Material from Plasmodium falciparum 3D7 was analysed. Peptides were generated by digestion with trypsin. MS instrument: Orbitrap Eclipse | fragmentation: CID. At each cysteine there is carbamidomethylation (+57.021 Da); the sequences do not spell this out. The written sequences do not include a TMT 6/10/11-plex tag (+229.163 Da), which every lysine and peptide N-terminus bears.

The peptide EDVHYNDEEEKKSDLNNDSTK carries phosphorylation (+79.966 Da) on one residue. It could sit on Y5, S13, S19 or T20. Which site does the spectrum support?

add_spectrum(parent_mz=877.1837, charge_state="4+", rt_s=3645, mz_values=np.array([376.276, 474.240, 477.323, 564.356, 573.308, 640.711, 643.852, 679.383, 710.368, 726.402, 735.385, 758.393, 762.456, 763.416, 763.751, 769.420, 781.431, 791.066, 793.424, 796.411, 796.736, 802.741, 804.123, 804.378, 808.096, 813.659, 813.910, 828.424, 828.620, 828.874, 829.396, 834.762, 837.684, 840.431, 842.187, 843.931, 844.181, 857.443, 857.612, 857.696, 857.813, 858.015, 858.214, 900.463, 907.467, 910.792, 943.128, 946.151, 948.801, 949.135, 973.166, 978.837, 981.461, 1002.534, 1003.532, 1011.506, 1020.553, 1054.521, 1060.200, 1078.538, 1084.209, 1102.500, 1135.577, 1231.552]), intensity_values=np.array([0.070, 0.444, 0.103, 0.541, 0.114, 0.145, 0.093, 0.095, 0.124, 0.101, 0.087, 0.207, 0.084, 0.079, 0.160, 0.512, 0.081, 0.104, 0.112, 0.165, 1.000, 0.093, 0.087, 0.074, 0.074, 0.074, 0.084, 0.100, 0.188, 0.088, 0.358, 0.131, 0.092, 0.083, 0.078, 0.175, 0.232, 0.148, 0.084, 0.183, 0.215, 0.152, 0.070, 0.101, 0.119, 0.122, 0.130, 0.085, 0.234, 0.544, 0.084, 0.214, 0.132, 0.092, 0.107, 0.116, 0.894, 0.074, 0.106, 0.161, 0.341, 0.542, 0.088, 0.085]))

Localized to S13: EDVHYNDEEEKKS[Phospho]DLNNDSTK. Supporting ion data: y3 at 564.356, b14^3 at 829.396 and y7 at 1020.553. Fit: S13, not S19. A modification at S13 accounts for y3 at 564.356, b14^3 at 829.396 and y7 at 1020.553, whereas one at T20 does not. b12^3 at 735.385, b7 at 1102.500 and b8 at 1231.552 will fit S13 but will not fit Y5.

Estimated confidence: 99%
Matched peaks:
mz,ion
376.276,y1
477.323,y2
564.356,y3
679.383,y4
793.424,y5
907.467,y6
1020.553,y7
1135.577,y8
1011.506,y19^3
474.240,b2
573.308,b3
710.368,b4
1102.500,b7
1231.552,b8
735.385,b12^3
829.396,b14^3
981.461,b18^3
1002.534,y7-18
1003.532,y7-17
781.431,y10-98^2